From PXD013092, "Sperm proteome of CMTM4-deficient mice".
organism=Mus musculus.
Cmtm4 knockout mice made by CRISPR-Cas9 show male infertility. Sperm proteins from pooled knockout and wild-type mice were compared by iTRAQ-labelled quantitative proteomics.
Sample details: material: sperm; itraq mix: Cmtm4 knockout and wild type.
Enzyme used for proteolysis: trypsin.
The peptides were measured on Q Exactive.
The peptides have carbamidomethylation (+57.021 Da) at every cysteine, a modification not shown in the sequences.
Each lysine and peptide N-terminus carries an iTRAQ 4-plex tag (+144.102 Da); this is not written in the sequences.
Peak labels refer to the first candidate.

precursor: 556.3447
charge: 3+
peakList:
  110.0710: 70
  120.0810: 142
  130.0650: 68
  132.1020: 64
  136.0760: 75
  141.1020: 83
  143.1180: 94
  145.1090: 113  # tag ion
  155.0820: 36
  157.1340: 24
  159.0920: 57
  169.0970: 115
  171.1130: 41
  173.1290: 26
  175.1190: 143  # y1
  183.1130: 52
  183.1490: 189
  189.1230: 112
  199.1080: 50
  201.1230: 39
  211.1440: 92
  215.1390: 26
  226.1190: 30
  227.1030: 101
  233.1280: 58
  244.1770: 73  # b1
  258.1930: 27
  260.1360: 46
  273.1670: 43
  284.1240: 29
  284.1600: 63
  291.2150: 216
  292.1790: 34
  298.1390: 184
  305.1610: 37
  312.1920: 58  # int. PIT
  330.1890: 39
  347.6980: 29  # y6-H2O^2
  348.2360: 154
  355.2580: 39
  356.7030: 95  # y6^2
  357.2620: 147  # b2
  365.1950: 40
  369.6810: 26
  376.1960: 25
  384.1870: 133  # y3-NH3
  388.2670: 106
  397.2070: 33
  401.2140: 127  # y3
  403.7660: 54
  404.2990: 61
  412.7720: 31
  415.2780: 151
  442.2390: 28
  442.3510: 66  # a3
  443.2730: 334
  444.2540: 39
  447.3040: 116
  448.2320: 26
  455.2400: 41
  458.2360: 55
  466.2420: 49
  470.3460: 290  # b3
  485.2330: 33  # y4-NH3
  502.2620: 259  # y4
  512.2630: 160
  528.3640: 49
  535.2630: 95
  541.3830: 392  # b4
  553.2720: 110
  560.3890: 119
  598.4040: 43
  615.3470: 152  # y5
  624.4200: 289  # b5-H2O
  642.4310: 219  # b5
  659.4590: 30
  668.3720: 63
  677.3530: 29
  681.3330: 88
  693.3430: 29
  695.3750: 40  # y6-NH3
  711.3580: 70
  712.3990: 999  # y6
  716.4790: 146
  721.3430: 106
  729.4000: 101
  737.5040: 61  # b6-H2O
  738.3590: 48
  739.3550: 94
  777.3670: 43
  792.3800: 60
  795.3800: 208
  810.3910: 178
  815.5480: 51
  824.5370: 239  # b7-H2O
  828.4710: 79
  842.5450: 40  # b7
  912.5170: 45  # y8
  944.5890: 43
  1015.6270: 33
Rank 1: VLLATLSIPITPER
Confidence in the match: very high, 99%
Calculated mass: 1666.0151 Da
Precursor error: -1.7 ppm
Share of listed intensity explained: 41%
Cleavages seen: 12 of 13
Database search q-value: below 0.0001